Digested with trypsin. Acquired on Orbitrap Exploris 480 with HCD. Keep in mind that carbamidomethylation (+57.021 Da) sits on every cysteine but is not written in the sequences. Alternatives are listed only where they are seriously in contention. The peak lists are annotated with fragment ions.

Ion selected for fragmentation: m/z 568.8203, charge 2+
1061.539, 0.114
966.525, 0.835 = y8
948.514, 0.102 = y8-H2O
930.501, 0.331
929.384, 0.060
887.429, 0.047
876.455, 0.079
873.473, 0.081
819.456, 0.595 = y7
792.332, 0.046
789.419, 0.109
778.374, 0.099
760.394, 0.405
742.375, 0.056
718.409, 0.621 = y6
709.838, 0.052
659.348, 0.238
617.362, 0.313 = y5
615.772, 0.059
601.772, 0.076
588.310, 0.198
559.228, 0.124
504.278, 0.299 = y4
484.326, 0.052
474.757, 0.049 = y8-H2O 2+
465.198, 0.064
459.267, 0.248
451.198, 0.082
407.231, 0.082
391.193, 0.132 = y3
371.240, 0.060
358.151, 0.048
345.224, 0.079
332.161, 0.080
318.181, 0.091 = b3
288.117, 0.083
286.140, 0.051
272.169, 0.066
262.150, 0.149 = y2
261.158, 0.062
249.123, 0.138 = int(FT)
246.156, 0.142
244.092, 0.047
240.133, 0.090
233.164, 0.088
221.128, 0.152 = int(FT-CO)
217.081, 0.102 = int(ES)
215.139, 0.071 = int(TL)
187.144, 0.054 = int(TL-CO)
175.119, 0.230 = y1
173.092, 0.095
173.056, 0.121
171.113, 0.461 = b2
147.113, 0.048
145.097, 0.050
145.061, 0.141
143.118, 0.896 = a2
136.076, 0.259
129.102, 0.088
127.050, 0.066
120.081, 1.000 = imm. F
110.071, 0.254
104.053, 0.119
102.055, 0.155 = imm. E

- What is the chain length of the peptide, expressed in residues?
  10 residues in total.

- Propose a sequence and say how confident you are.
  AVFTTLLESR
Confidence in the match: firm, 99%
Likely interfering peptide: DGLTDAFHGYHMGITAENVAR (4+, m/z 569.52): b2 173.056, y2 246.156, b3 286.140, y3 345.224, y4 459.267, y5 588.310, y6 659.348, y7 760.394, y8 873.473, y9 930.501, y10 1061.539